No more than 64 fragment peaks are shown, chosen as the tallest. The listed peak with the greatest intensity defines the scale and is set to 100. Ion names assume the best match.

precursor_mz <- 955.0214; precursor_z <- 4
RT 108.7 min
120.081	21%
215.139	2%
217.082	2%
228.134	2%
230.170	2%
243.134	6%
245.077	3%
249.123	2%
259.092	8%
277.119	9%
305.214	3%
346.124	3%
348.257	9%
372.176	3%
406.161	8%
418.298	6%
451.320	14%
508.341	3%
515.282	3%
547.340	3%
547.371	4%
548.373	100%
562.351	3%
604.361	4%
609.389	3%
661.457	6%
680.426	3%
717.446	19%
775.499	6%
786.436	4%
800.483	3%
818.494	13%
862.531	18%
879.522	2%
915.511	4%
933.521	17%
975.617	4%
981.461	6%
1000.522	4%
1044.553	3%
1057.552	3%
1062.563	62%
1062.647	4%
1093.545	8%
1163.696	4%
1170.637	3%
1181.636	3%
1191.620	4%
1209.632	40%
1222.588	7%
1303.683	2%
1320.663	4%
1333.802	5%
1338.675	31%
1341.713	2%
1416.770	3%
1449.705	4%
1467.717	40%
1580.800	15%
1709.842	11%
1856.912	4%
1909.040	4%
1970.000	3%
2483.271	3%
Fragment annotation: 120.081 (F immonium), 215.139 (int LT), 217.082 (int TD), 228.134 (int IN), 243.134 (int EL), 245.077 (int DE), 249.123 (int EF-CO), 259.092 (int EE), 277.119 (int EF), 305.214 (intact tag), 346.124 (int TDE), 372.176 (int EEL), 406.161 (int EFE), 418.298 (b1), 451.320 (y1), 547.340 (b2), 548.373 (y2), 604.361 (b3), 661.457 (y3), 717.446 (b4), 775.499 (y4), 800.483 (b5-H2O), 818.494 (b5), 862.531 (y5), 915.511 (b6-H2O), 933.521 (b6), 975.617 (y6), 1044.553 (b7-H2O), 1062.563 (b7), 1062.647 (y7), 1163.696 (y8), 1181.636 (a8), 1191.620 (b8-H2O), 1209.632 (b8), 1320.663 (b9-H2O), 1333.802 (y10), 1338.675 (b9), 1449.705 (b10-H2O), 1467.717 (b10), 1580.800 (b11), 1709.842 (b12), 1856.912 (b13), 1909.040 (precursor²⁺), 1970.000 (b14)
Rank 1: (+304.21)-IEGLTDEFEELEFLSTINVGLTSISNLPK(+304.21)
Estimated confidence: almost certain
Other candidates: none
Modifications: a TMTpro tag on the N-terminus and a TMTpro tag on K29; Chemical formula: C160[13C]14H280N34[15N]4O56; Intensity explained: 87%; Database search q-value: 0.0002; Source protein: Acidic leucine-rich nuclear phosphoprotein 32 family member A (Anp32a, P49911); Neutral mass: 3816.056 Da

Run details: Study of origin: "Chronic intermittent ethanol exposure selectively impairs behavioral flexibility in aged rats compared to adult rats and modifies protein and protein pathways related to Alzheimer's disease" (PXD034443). The sample under study is from Rattus norvegicus. The sample: material: hippocampus; time: young adult (8 weeks old at start); tmt mix: ethanol gavage and water gavage rats; fraction: 8. Enzymatic digestion was performed using trypsin. Acquisition instrument: Q Exactive HF.